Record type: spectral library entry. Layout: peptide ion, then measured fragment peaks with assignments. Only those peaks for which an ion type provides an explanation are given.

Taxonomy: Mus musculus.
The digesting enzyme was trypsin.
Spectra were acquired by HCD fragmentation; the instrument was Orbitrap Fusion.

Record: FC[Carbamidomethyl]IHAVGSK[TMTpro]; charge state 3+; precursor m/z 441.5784
m/z 120.081 (I=999) [imm F];
m/z 110.072 (I=494) [imm H];
m/z 595.375 (I=344) [y3];
m/z 451.321 (I=300) [y1];
m/z 279.629 (I=166) [b4^2];
m/z 209.104 (I=165) [HA internal];
m/z 765.481 (I=145) [y5];
m/z 411.182 (I=145) [C[Carbamidomethyl]IH internal];
m/z 538.355 (I=132) [y2];
m/z 308.108 (I=128) [b2];
m/z 246.128 (I=121) [C[Carbamidomethyl]I-CO internal];
m/z 694.445 (I=119) [y4];
m/z 558.251 (I=105) [b4];
m/z 305.215 (I=93) [tag ion];
m/z 251.151 (I=93) [IH internal];
m/z 482.221 (I=89) [C[Carbamidomethyl]IHA internal];
m/z 530.259 (I=89) [a4];
m/z 629.289 (I=64) [b5];
m/z 157.097 (I=60) [VG internal];
m/z 274.122 (I=58) [C[Carbamidomethyl]I internal]
Certainty: 99%

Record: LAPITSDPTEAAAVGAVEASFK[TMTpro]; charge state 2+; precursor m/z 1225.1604
m/z 1112.630 (I=999) [y8];
m/z 514.253 (I=877) [PITSD internal];
m/z 183.150 (I=642) [PI-CO internal];
m/z 451.322 (I=527) [y1];
m/z 211.145 (I=491) [PI internal];
m/z 685.423 (I=454) [y3];
m/z 756.459 (I=444) [y4];
m/z 885.502 (I=427) [y5];
m/z 598.390 (I=401) [y2];
m/z 312.193 (I=390) [PIT internal];
m/z 1282.732 (I=302) [y10];
m/z 1211.694 (I=288) [y9];
m/z 282.182 (I=252) [b3];
m/z 399.188 (I=220) [PTEA internal];
m/z 984.569 (I=216) [y6];
m/z 294.182 (I=215) [PIT-H2O internal];
m/z 1353.776 (I=175) [y11];
m/z 541.263 (I=159) [PTEAAA internal];
m/z 470.227 (I=154) [PTEAA internal];
m/z 328.151 (I=136) [PTE internal];
m/z 1425.814 (I=128) [y12+i];
m/z 1055.610 (I=127) [y7];
m/z 305.215 (I=106) [tag ion];
m/z 1424.809 (I=89) [y12];
m/z 867.489 (I=86) [y5-H2O];
m/z 185.129 (I=82) [b2];
m/z 310.141 (I=79) [PTE-H2O internal];
m/z 199.108 (I=79) [PT internal]
Certainty: 99%

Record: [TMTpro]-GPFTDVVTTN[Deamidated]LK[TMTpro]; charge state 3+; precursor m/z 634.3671
m/z 451.321 (I=999) [y1];
m/z 822.434 (I=562) [b5];
m/z 564.406 (I=339) [y2];
m/z 120.081 (I=262) [imm F];
m/z 606.360 (I=117) [b3];
m/z 305.216 (I=108) [tag ion];
m/z 217.134 (I=105) [PF-CO internal];
m/z 780.479 (I=94) [y4];
m/z 679.433 (I=83) [y3];
m/z 881.530 (I=82) [y5];
m/z 245.129 (I=76) [PF internal];
m/z 362.237 (I=68) [b1];
m/z 217.082 (I=55) [TD internal];
m/z 201.123 (I=54) [VT internal]
Certainty: 99%

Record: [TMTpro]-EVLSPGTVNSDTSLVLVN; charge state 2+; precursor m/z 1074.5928
m/z 733.444 (I=999) [b4];
m/z 646.411 (I=399) [b3];
m/z 1087.633 (I=375) [b8];
m/z 960.570 (I=274) [a7];
m/z 988.565 (I=230) [b7];
m/z 533.327 (I=166) [b2];
m/z 185.165 (I=130) [VL-CO internal];
m/z 434.259 (I=129) [b1];
m/z 618.417 (I=118) [a3];
m/z 1201.677 (I=113) [b9];
m/z 213.160 (I=111) [VL internal];
m/z 715.434 (I=111) [b4-H2O];
m/z 505.332 (I=101) [a2];
m/z 305.216 (I=96) [tag ion];
m/z 102.055 (I=88) [imm E];
m/z 970.557 (I=81) [b7-H2O];
m/z 1069.620 (I=73) [b8-H2O];
m/z 887.516 (I=72) [b6];
m/z 217.082 (I=65) [DT internal];
m/z 469.242 (I=61) [PGTVN internal];
m/z 1403.740 (I=61) [b11]
Certainty: 99%